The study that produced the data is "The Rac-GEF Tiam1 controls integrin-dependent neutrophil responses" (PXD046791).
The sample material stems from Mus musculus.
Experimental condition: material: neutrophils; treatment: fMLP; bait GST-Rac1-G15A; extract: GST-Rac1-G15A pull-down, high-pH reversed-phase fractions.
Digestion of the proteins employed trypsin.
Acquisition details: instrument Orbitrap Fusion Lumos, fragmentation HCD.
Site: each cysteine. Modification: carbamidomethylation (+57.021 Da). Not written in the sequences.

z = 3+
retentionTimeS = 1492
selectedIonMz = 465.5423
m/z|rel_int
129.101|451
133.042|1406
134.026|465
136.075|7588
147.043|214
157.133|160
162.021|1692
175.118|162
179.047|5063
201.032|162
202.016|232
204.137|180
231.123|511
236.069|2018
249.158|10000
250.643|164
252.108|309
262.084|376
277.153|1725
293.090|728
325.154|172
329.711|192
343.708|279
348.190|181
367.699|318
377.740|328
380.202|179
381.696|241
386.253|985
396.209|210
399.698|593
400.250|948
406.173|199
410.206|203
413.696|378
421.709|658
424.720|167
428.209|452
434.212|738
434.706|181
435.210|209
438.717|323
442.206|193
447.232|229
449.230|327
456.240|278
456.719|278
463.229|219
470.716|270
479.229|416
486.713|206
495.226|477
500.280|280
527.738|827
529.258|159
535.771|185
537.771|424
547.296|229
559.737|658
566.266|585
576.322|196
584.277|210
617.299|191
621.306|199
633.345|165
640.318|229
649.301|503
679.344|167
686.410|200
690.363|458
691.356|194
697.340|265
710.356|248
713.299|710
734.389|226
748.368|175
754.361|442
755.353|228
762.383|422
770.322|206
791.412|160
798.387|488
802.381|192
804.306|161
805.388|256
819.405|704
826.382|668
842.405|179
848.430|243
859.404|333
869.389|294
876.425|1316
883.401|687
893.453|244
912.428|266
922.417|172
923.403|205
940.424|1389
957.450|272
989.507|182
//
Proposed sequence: YIADKHNM[+15.9949]LGGC
Confidence in the match: 0.99
Mods: oxidation on M8
Calculated mass: 1393.6119 Da
Error: -4.9 ppm
Cleavages seen: 8 of 11
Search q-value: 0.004
Protein: Glutathione S-transferase class-mu 26 kDa isozyme (P08515)
Neutral mass: 1393.605 Da
Cleavage: one end was not made by the enzyme
Identified fragments:
imm C(cam) 133.042
imm Y 136.075
y1 179.047
y2 236.069
a2 249.158
internal HN 252.108
internal NM[+15.9949] 262.084
b2 277.153
y3 293.090
b3 348.190
internal KHN 380.202
y4 406.173
b7++ 421.709
b8-NH3++ 486.713
b8++ 495.226
y10-CH4SO++ 527.738
y10++ 559.737
b6-H2O 710.356
y7 804.306
b7 842.405